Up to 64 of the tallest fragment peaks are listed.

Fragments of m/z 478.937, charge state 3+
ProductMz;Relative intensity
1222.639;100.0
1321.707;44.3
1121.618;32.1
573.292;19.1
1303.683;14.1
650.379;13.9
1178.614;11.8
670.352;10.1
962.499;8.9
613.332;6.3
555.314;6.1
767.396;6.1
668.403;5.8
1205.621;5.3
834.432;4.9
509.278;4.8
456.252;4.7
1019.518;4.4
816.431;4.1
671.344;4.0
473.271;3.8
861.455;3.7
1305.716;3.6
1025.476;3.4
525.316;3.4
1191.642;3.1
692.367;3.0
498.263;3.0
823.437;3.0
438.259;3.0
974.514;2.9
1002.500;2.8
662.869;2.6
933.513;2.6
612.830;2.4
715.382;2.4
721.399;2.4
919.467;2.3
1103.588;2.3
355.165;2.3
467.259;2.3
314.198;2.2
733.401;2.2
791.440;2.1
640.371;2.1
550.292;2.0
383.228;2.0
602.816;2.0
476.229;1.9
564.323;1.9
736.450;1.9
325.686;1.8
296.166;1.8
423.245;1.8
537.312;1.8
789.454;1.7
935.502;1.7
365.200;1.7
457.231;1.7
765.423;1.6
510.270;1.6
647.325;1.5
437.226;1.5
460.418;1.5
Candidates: {"IVTPRTPPPSQGKG": 0.90}
Share of listed intensity explained: 53%
Bonds covered: 5 of 13
Measured neutral mass: 1433.789 Da
Annotated peaks: 573.292 = y6, 670.352 = y7, 767.396 = y8, 1222.639 = y12, 1321.707 = y13, 668.403 = b6, 383.228 = b7²⁺, 1103.588 = y11-H2O, 1205.621 = y12-NH3, 602.816 = y12-H2O²⁺, 1303.683 = y13-H2O, 423.245 = b8-NH3²⁺, 456.252 = internal TPRT, 498.263 = internal PSQGK

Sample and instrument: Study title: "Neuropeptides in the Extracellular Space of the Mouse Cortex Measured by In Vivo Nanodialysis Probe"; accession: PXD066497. The biological material was derived from Mus musculus. The spectra come from peptides that were not subjected to protease digestion. Instrument for these spectra: timsTOF Pro.